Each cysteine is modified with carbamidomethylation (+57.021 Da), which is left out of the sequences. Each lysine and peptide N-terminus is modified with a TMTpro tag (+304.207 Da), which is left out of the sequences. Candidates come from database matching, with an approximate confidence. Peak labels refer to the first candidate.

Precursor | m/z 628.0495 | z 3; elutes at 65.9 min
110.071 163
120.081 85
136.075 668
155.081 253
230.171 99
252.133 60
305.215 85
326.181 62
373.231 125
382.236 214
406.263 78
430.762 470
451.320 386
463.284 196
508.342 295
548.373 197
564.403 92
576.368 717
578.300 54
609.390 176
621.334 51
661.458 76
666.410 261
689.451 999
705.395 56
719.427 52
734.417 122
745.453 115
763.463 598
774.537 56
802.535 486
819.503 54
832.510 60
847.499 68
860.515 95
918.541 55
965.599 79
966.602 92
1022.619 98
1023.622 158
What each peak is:
- 451.320: y1 +K
- 508.342: y2 +G
- 609.390: y3 +T
- 666.410: y4 +G
- 763.463: y5 +P
- 382.236: y5++
- 860.515: y6 +P
- 430.762: y6++
- 406.263: b1 +T
- 463.284: b2 +G
- 576.368: b3 +I
- 689.451: b4 +L
- 802.535: b5 +L
- 965.599: b6 +Y
- 1022.619: b7 +G
- 745.453: y5-H2O
- 373.231: y5-H2O++
- 548.373: a3
- 661.458: a4
- 774.537: a5
- 155.081: GP internal
- 252.133: GPP internal
- 136.075: imm Y
- 305.215: whole tag
- 966.602: b6 iso1
Ranking:
#1 TGILLYGPPGTGK 0.99
Modified residues: only the fixed ones
Calculated monoisotopic mass: 1881.1221 Da
Precursor mass error: +2.4 ppm
Source protein: Peroxisomal ATPase PEX1 (PEX1, O43933)
Residues: 875-887
Measured neutral mass: 1881.127 Da

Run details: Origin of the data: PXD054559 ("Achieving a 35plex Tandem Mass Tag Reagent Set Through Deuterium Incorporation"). organism=Homo sapiens. Sample details: material: cells. The proteins were cleaved with trypsin. For these spectra the fragmentation method was HCD.